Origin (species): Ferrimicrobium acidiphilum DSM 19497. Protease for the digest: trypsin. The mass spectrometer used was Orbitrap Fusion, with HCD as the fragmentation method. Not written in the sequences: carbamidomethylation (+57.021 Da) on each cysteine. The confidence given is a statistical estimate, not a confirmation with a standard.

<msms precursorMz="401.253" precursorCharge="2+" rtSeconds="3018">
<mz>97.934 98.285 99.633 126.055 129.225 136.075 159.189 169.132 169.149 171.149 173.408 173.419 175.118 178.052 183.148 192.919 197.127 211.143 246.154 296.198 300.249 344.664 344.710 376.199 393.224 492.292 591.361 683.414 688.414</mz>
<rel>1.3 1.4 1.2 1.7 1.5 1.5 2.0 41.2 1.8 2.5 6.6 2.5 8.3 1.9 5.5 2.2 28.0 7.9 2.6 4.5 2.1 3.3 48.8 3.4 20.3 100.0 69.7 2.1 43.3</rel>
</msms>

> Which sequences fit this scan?
IPVVFAR (99%)

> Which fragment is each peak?
169.132 -> int(PV-28) | 175.118 -> y1 | 183.148 -> a2 | 197.127 -> int(PV) | 211.143 -> b2 | 246.154 -> y2 | 296.198 -> int(PVV) | 344.710 -> y6^2 | 376.199 -> y3-17 | 393.224 -> y3 | 492.292 -> y4 | 591.361 -> y5 | 688.414 -> y6

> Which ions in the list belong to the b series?
b2.

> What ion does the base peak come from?
Ion y4 is the peak at m/z 492.292: the last 4 residues (VFAR), charge 1+.

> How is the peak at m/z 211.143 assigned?
Peak at m/z 211.143, assigned b2: the first 2 residues (IP), charge 1+.

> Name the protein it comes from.
Protein translocase subunit SecY (secY, A0A0D8FYR4), residues 242 to 248.